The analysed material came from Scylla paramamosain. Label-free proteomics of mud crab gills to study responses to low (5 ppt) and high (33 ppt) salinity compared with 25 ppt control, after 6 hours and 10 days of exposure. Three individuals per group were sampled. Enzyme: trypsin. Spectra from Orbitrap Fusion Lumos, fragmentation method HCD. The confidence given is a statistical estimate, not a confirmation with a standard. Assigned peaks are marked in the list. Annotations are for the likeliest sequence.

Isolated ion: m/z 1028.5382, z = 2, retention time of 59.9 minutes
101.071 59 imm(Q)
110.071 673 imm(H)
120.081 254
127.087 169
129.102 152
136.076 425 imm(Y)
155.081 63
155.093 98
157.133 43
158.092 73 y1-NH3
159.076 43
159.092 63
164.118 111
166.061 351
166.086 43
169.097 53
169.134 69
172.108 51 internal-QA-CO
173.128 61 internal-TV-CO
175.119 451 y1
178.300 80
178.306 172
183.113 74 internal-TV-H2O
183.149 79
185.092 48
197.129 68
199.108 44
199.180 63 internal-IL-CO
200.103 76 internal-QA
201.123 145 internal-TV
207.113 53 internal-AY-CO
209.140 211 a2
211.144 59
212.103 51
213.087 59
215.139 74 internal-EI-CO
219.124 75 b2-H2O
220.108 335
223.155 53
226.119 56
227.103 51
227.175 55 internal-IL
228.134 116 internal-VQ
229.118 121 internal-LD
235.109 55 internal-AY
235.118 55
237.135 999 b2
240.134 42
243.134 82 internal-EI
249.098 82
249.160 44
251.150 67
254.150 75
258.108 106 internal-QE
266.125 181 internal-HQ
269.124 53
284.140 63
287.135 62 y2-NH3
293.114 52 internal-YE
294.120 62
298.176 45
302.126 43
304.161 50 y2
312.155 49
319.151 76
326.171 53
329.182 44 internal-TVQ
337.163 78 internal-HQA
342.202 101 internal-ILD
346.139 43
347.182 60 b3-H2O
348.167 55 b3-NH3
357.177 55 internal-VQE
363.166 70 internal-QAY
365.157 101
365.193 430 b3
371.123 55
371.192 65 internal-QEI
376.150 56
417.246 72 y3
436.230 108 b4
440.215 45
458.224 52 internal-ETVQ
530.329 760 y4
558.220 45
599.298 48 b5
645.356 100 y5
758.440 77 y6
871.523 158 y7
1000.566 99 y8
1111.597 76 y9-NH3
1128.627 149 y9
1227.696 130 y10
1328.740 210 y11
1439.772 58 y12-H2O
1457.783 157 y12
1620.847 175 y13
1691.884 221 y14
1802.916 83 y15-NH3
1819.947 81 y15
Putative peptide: VHQAYETVQEILDLLER
Confidence: almost certain
Theoretical neutral mass: 2055.0637 Da
Matched intensity: 68%
Bonds covered: 15 of 16
Source protein: Laminin subunit gamma-1 (O3P69_006102, A0AAW0U5X4)
Taxon: Scylla paramamosain
Measured neutral mass: 2055.062 Da